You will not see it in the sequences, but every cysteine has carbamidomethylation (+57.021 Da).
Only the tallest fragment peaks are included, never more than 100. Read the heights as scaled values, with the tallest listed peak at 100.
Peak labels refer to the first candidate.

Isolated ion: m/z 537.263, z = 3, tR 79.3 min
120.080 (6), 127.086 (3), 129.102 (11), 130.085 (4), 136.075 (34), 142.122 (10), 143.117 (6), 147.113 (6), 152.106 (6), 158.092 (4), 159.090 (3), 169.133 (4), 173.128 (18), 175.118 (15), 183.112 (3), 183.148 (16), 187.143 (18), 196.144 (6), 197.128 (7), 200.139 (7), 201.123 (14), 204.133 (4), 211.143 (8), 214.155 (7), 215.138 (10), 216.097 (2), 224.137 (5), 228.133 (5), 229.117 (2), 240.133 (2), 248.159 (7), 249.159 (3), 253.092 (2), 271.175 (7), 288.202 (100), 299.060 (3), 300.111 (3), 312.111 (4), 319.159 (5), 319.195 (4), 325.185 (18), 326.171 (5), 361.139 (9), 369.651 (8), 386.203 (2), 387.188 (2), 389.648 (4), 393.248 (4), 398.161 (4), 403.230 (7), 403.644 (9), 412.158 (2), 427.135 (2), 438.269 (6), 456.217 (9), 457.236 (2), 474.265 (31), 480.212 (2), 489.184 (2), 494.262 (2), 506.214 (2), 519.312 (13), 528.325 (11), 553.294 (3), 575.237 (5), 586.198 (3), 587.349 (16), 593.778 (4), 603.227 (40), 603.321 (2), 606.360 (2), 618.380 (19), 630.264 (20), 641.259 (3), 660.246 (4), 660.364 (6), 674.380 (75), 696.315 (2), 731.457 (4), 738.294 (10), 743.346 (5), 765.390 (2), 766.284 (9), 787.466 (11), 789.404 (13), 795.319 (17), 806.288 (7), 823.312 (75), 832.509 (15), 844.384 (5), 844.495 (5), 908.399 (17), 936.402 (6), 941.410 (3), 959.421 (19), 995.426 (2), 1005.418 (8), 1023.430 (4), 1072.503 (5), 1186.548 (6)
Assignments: y1 +R 175.118, y2 +L 288.202, y3 +D 403.230, y4 +A 474.265, y5 +I 587.349, y6 +S 674.380, y7 +I 787.466, y8 +G 844.495, b4 489.184, b5 +N 603.227, b6 +Y 766.284, b7 +G 823.312, b7²⁺ 412.158, b8 +I 936.402, b9 +S 1023.430, y1-NH3 158.092, y2-NH3 271.175, y3-NH3 386.203, y4-NH3 457.236, b2-NH3 300.111, b5-NH3 586.198, b7-NH3 806.288, b7-NH3²⁺ 403.644, b9-H2O 1005.418, a5 575.237, a6 738.294, a7 795.319, a8 908.399, a9 995.426, int. IS-CO 173.128, int. IS-H2O 183.112, int. IS 201.123, int. DL 229.117, int. SIAD 387.188, immonium Y 136.075
Sequence: CRDGNYGISIADLR - near certain, 99%
Theoretical neutral mass: 1608.7678 Da; Intensity explained: 57%; Backbone bonds with an ion: 10 of 13; Protein: Calcium-transporting ATPase (MEDL_42042, A0A8S3TCB2); Residues: 14-27; Protein's organism: Mytilus edulis; Observed mass: 1608.767 Da

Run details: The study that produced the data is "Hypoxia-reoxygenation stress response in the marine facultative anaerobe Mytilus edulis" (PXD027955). Taxonomy: Mytilus edulis. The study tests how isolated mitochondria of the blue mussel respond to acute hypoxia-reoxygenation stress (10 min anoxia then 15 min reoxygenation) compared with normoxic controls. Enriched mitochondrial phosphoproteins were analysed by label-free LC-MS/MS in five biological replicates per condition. The sample: material: digestive gland mitochondria; extract: phosphoprotein enrichment; treatment: normoxic control. The protein sample was treated with trypsin for digestion. Tandem mass spectra were obtained on Q Exactive.